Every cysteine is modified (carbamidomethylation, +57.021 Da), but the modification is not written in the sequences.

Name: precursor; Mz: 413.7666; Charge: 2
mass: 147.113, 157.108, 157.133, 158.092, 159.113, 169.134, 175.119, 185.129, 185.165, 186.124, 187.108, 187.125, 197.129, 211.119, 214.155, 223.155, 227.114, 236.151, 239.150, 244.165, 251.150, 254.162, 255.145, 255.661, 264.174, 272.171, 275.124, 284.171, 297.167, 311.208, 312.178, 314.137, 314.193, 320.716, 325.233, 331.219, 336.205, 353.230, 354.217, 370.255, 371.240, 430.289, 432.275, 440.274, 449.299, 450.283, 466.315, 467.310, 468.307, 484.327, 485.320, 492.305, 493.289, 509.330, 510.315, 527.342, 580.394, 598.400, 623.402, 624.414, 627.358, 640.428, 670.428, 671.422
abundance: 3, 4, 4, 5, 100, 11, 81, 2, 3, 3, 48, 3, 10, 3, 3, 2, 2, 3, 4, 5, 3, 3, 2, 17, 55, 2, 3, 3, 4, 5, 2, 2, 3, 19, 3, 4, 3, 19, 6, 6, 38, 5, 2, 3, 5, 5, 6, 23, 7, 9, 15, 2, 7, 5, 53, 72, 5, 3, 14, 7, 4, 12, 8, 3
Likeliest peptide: unknown

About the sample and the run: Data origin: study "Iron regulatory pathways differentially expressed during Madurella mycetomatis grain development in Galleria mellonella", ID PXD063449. Sample from Madurella mycetomatis. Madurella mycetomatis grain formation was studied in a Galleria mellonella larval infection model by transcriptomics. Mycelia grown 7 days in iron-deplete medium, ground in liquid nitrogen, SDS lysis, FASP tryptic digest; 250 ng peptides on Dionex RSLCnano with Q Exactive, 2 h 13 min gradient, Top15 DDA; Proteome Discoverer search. The sample: strain: MM55; material: mycelia; treatment: iron limitation; time: 7 days; medium: iron-deplete yeast nitrogen base with glucose and glutamine, pH 6.5; extract: SDS lysate, FASP tryptic digest. Protease used: trypsin. Instrument: Q Exactive, HCD.